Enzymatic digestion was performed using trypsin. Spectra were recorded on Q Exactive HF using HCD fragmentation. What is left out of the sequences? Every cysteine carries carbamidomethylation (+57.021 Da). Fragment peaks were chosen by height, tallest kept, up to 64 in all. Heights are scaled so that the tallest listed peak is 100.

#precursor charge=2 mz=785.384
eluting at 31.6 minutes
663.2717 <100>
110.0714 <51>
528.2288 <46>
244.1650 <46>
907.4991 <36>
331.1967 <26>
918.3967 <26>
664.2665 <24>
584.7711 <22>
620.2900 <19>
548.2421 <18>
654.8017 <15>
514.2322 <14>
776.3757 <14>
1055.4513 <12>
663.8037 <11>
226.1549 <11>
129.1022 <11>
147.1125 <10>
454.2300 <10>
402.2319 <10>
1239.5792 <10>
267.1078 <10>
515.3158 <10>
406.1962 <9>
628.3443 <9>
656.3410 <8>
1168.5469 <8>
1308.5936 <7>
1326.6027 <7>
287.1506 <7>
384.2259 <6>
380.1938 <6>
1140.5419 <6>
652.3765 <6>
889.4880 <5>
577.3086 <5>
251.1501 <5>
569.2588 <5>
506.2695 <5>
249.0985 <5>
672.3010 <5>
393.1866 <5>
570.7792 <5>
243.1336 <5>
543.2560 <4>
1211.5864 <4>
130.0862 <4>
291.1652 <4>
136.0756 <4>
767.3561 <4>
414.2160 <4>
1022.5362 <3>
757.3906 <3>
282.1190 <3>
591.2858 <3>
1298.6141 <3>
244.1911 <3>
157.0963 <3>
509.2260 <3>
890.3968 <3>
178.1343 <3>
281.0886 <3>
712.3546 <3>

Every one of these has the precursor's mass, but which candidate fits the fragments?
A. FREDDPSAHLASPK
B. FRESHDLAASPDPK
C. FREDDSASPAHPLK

Answer: A (FREDDPSAHLASPK).

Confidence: 0.99
Ions assigned:
110.0714: immonium H
129.1022: y1-H2O
130.0862: y1-NH3
147.1125: y1
226.1549: y2-H2O
244.1650: y2
251.1501: internal HL
287.1506: b2-NH3
331.1967: y3
384.2259: y4-H2O
393.1866: internal PSAH
402.2319: y4
506.2695: internal PSAHL
515.3158: y5
528.2288: b9++
548.2421: b4
577.3086: internal PSAHLA
584.7711: b10++
620.2900: b11++
652.3765: y6
654.8017: b12-H2O++
663.2717: b5
663.8037: b12++
776.3757: precursor-H2O++
889.4880: y9-H2O
890.3968: a8
907.4991: y9
918.3967: b8
1055.4513: b9
1239.5792: b11
1298.6141: a12
1308.5936: b12-H2O
1326.6027: b12